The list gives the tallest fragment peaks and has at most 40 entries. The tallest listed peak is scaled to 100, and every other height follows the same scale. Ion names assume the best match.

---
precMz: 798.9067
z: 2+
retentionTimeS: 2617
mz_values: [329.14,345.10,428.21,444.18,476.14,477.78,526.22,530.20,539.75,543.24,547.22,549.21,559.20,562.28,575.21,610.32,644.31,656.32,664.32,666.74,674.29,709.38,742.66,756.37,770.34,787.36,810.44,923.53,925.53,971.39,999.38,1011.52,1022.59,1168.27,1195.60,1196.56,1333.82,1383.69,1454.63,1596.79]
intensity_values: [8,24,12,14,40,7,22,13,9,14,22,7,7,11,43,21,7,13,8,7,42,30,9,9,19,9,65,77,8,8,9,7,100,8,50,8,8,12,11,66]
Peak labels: 610.32 y5, 709.38 y6 +V, 810.44 y7 +T, 923.53 y8 +I, 1022.59 y9 +V, 476.14 b4, 575.21 b5 +V, 674.29 b6 +V, 787.36 b7 +I, 770.34 b7-NH3, 547.22 a5, 1596.79 prec, 329.14 internal-NDV
Sequences that fit: {"MDNDVVITVTNFTK": 0.90}
PTMs: none; Chemical formula: C69H113N17O24S; From protein: Patatin-like phospholipase (SAMN05444388_11056, A0A1M5SML5); Protein positions: 127-140; Taxon: Flavobacterium johnsoniae

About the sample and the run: Organism(s): Flavobacterium johnsoniae. The proteins were cleaved with trypsin. Data were collected on timsTOF Pro.